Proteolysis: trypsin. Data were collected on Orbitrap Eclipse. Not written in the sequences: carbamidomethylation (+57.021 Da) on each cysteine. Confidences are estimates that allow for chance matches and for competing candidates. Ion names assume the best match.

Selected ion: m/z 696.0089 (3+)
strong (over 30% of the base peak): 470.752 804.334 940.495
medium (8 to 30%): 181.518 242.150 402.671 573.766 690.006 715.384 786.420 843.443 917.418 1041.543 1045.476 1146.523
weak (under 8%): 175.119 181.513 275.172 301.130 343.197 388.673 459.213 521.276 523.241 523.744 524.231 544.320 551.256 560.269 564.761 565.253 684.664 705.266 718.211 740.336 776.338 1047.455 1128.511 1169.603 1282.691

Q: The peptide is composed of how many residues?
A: 19 residues in total.

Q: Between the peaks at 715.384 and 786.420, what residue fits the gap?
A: Observed difference: 71.036. Matching residue: alanine (A). Residue mass: 71.037.

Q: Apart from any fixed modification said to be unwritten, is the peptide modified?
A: Yes, report oxidation on M5.

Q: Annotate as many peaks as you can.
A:
mz,ion
175.119,y1
242.150,int. LQ
301.130,b2
343.197,int. LQT
402.671,b7^2
459.213,b8^2
470.752,y9^2
521.276,y10^2
523.241,b9^2
523.744,b9^2+i
544.320,y4
564.761,b10-18^2
565.253,b10-17^2
573.766,b10^2
690.006,parent-18^3
705.266,b6
715.384,y6
740.336,b7-64
776.338,a7
786.420,y7
804.334,b7
843.443,y8
917.418,b8
940.495,y9
1041.543,y10
1045.476,b9
1128.511,b10-18
1146.523,b10
1169.603,y11
1282.691,y12

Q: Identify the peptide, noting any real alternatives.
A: YHGEM(+15.99)AVLQTPGAGNQLQR
Chance of being right: 0.99
Next best: nothing close

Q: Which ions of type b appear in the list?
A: b2, b6, b7, b8, b9 and b10.